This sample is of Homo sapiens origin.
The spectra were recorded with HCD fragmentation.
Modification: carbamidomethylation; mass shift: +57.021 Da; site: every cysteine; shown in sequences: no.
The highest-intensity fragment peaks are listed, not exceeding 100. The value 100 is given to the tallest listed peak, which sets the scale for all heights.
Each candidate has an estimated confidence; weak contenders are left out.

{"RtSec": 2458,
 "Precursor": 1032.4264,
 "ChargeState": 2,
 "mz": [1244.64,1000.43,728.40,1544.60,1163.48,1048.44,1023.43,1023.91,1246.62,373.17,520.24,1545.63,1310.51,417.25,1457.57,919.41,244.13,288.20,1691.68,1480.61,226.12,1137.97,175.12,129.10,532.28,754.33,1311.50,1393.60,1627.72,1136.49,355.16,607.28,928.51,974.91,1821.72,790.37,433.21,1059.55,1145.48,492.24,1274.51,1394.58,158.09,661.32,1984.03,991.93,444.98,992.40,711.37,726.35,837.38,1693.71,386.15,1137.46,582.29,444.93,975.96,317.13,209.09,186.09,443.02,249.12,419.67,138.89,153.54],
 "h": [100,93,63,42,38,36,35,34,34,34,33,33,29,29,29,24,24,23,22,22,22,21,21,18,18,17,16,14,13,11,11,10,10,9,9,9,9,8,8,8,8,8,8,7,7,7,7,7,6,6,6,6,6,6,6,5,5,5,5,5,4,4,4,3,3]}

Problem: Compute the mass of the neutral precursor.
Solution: In daltons, 2062.838, from (m/z − 1.00728) × 2.

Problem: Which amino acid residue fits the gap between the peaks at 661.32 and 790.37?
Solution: Peak-to-peak difference 129.05; matches glutamate (E), residue mass 129.04.

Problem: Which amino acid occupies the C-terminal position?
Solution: Arginine, R.

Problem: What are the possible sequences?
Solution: DKEFSFM[+15.9949]DEEEEDEIR
Estimated probability: 99%
Next best: none

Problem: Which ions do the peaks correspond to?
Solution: 158.09 -> y1-NH3 | 175.12 -> y1 | 226.12 -> b2-H2O | 244.13 -> b2 | 288.20 -> y2 | 355.16 -> b3-H2O | 373.17 -> b3 | 417.25 -> y3 | 492.24 -> a4 | 520.24 -> b4 | 532.28 -> y4 | 607.28 -> b5 | 661.32 -> y5 | 726.35 -> a6 | 754.33 -> b6 | 790.37 -> y6 | 837.38 -> b7-CH4SO | 919.41 -> y7 | 974.91 -> y15++ | 1000.43 -> prec-CH4SO++ | 1023.43 -> prec-H2O++ | 1023.91 -> prec-NH3++ | 1048.44 -> y8 | 1145.48 -> y9-H2O | 1163.48 -> y9 | 1274.51 -> b10 | 1310.51 -> y10 | 1457.57 -> y11 | 1480.61 -> y12-CH4SO | 1544.60 -> y12 | 1691.68 -> y13

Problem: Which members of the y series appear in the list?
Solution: y1, y2, y3, y4, y5, y6, y7, y8, y9, y10, y11, y12, y13 and y15.

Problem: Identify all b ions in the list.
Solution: b2, b3, b4, b5, b6 and b10.